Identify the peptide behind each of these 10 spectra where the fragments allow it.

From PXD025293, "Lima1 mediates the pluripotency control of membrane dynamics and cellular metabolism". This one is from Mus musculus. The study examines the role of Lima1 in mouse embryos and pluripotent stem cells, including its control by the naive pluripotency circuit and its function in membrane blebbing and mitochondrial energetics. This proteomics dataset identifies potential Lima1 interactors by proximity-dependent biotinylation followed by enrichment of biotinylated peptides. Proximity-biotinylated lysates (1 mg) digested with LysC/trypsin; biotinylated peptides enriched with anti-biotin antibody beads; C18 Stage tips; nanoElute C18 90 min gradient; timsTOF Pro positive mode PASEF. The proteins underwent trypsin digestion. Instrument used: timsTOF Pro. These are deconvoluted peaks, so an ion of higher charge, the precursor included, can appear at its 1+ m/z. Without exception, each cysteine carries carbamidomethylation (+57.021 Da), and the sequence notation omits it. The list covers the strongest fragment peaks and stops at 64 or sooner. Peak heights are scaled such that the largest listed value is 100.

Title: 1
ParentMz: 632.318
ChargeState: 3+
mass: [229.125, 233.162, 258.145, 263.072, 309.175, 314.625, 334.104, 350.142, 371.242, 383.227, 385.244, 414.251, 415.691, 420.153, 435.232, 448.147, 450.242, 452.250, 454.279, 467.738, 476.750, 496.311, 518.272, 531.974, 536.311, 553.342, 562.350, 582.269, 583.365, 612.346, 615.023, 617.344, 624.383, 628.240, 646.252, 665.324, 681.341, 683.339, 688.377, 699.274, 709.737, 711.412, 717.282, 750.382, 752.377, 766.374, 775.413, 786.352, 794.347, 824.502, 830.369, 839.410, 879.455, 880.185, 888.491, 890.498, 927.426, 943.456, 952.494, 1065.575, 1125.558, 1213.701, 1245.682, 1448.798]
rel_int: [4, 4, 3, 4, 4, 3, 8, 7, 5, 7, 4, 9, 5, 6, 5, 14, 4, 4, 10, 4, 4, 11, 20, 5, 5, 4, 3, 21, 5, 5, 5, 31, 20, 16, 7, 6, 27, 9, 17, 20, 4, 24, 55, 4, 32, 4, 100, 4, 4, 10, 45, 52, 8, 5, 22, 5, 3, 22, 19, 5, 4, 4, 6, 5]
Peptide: DM(ox)ANPTALLLSAVMM(diox)LR
Certainty: 45%
Not ruled out: DM(ox)ANPTALLLSAVM(diox)MLR, probability 45%
Interpreted peaks under the best match:
ion	m/z
b7	717.28
y7	839.41
b8	830.37
y6	752.38
y5	681.34
b9	943.46
y4	582.27
b7-H2O	699.27
y8	952.49
b6-H2O	628.24
b4	448.15
int(PTALL)	496.31
b3	334.10
b9-CH4SO	879.46
b6	646.25
int(PTAL)	383.23
a4	420.15
y9	1065.58
int(LLSA)	385.24
b11-H2O	1125.56
b8-CH4SO	766.37
b2	263.07
y8²⁺	476.75
int(SAV)	258.15

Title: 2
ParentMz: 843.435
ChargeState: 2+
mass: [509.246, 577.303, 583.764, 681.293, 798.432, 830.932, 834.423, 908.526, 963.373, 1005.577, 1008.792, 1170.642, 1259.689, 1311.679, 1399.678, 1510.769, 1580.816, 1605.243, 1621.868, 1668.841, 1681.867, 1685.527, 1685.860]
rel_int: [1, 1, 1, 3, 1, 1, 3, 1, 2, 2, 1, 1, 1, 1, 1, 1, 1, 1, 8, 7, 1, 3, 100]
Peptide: DLSNNHPLGM(ox)AIFLK
Certainty: 60%
Interpreted peaks:
ion	m/z
parent	1685.86
parent-H2O²⁺	834.42
b6	681.29
y9	1005.58
b11²⁺	583.76
y8	908.53

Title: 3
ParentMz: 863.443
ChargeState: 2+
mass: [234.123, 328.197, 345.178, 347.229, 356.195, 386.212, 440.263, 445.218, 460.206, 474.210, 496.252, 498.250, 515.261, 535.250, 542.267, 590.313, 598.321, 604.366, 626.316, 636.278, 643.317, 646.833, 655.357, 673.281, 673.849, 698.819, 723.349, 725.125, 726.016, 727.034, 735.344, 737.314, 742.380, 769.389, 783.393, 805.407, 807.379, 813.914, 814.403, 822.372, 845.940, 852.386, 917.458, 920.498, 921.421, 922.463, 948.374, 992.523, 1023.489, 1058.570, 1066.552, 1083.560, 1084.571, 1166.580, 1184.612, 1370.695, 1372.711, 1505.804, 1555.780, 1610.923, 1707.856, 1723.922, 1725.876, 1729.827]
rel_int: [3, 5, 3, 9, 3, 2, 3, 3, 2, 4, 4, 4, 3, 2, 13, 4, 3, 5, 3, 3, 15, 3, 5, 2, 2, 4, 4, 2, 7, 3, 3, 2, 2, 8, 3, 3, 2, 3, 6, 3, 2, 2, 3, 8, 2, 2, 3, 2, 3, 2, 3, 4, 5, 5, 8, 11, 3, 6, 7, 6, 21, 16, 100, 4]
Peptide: VAGGAWTYNTTSAVTVK
Certainty: 99%
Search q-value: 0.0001
Interpreted peaks:
ion	m/z
parent	1725.88
b7	643.32
b6	542.27
y12	1370.70
y3	347.23
y15-H2O²⁺	769.39
y9	920.50
y11	1184.61
y15	1555.78
a5	328.20
y6	604.37
y10 13C	1084.57
y10	1083.56
y16²⁺	813.91
y16-NH3²⁺	805.41
b5	356.20
y10-NH3	1066.55

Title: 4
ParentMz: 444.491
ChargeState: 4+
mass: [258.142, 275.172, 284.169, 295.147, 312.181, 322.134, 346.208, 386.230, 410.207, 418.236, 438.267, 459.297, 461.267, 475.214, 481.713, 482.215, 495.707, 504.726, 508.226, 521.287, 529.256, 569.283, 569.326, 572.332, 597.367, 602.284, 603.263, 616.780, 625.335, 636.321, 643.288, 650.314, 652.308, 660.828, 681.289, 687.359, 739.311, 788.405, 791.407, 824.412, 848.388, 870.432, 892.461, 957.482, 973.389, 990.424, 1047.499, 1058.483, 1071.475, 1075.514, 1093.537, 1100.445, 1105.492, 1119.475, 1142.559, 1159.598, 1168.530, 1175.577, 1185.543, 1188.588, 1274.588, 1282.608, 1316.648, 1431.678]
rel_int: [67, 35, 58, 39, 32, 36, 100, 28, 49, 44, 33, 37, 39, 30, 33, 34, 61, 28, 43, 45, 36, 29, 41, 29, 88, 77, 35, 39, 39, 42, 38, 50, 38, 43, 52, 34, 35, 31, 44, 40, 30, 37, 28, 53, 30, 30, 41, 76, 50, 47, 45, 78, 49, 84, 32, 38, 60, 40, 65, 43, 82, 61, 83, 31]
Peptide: none found

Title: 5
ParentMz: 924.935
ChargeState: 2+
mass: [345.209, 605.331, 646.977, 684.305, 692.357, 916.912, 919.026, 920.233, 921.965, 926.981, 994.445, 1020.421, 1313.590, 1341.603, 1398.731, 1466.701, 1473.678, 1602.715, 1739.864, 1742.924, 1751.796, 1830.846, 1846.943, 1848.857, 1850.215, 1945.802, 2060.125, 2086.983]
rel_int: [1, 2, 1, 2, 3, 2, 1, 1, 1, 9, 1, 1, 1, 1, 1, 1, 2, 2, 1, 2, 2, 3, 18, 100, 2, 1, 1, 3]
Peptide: VFEGNHYFYSPYPTK
Certainty: 90%
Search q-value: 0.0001
Interpreted peaks:
ion	m/z
parent	1848.86
y6	692.36
y13	1602.72
y12	1473.68
y5	605.33
b6	684.31
y3	345.21
b11	1341.60
a11	1313.59
b8	994.45

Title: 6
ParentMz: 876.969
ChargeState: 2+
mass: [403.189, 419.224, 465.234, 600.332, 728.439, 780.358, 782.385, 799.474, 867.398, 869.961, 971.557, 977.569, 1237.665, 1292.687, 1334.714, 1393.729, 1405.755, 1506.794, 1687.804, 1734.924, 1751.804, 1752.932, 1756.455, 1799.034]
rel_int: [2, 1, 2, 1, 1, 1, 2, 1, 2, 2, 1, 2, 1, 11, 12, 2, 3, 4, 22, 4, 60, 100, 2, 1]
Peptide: FVTAPHEATAGIIGVNR
Certainty: 90%
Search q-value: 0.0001
Interpreted peaks:
ion	m/z
parent	1752.93
y13	1334.71
y15	1506.79
y14	1405.76
b7	782.39
y12	1237.67
y10	971.56
y8	799.47
y7	728.44
b4	419.22

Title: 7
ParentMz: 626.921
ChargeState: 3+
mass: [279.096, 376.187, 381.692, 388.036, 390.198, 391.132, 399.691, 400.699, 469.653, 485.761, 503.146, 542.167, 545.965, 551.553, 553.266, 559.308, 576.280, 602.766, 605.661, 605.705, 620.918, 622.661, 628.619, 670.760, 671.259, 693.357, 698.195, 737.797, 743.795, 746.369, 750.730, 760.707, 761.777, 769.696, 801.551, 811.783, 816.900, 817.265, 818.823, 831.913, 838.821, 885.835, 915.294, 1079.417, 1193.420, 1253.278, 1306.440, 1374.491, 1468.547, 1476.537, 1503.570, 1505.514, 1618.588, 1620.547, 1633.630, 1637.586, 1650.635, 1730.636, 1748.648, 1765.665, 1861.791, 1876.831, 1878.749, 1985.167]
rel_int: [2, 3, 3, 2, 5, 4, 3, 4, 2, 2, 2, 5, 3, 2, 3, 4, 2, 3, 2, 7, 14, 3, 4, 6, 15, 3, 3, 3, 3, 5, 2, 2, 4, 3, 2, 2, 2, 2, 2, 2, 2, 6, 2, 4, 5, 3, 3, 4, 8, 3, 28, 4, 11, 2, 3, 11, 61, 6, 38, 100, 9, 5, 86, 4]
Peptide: IDFYFDENPYFENK plus a calcium ion in place of two protons (+37.947 Da), site not determined
Certainty: 90%
Interpreted peaks:
ion	m/z
y13	1765.67
parent	1878.75
y12	1650.64
y13-NH3	1748.65
y11	1503.57
parent-H2O³⁺	620.92
b12	1618.59
y10²⁺	670.76
y9	1193.42
y3	390.20
y12-NH3	1633.63
b3	376.19

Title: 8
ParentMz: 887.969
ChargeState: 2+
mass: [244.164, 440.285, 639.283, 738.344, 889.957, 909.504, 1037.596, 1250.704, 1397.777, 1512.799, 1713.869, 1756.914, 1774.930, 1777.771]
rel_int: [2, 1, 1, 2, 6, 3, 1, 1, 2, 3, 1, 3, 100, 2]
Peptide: YVDFGGVKPVGSEPVPK
Certainty: 90%
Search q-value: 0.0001
Interpreted peaks:
ion	m/z
parent	1774.93
y15	1512.80
y9	909.50
y14	1397.78
y2	244.16
b7	738.34
y4	440.29
y10	1037.60
b6	639.28
y13	1250.70

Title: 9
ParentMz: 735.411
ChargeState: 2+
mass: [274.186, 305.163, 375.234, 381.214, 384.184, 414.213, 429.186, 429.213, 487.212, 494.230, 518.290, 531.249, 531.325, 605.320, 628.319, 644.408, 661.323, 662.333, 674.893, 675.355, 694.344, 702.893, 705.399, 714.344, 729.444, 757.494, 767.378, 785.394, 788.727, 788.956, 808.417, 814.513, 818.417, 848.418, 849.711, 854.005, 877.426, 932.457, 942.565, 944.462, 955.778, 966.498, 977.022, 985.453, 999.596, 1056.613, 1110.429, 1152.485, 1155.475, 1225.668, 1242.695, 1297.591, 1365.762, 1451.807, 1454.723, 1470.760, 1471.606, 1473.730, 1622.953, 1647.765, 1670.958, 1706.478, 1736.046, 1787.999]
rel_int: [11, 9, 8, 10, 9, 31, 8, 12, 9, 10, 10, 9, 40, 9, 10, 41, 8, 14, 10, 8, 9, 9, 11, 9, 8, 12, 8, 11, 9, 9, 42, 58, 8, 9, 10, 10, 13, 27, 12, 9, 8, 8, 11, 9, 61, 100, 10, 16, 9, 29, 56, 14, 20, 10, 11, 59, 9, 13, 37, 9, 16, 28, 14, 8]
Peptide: NLWGGQGLLGVSIR
Certainty: 99%
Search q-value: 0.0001
Interpreted peaks:
ion	m/z
y11	1056.61
y10	999.60
y8	814.51
y12	1242.70
b8-H2O	808.42
y6	644.41
y5	531.33
b3	414.21
y12-NH3	1225.67
y7	757.49
y9	942.57
y3	375.23
int(WGGQ)	429.19

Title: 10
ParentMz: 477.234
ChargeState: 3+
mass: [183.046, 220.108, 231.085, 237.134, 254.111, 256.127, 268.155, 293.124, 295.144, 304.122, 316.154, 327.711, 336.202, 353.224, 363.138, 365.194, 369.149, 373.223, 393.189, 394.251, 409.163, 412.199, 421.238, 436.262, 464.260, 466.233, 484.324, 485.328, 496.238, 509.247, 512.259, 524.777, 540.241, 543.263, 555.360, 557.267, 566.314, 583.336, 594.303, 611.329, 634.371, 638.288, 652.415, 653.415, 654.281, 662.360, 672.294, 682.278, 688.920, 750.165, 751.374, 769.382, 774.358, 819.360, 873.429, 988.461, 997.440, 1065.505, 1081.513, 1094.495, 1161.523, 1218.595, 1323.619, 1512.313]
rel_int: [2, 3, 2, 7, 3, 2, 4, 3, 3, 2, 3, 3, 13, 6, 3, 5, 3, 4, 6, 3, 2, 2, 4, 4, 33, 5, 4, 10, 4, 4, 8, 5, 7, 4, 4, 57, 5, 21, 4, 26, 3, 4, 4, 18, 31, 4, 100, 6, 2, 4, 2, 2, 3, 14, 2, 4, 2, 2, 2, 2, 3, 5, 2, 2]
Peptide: VHVQFFDDS(-h2o)PTR
Certainty: 65%
Not ruled out: VHVQFFDD(-h2o)SPTR, probability 15%; VHVQFFDDSPT(-h2o)R, probability 10%
Interpreted peaks under the best match:
ion	m/z
y6	672.29
y5	557.27
b4	464.26
y6-H2O	654.28
b5	611.33
a5	583.34
y7	819.36
b3	336.20
int(HVQF)	512.26
y5-NH3	540.24
b2	237.13
int(HVQ)	365.19
a4	436.26
b5-NH3	594.30
y3	373.22
int(FF)	295.14
y9	1094.50
b7	873.43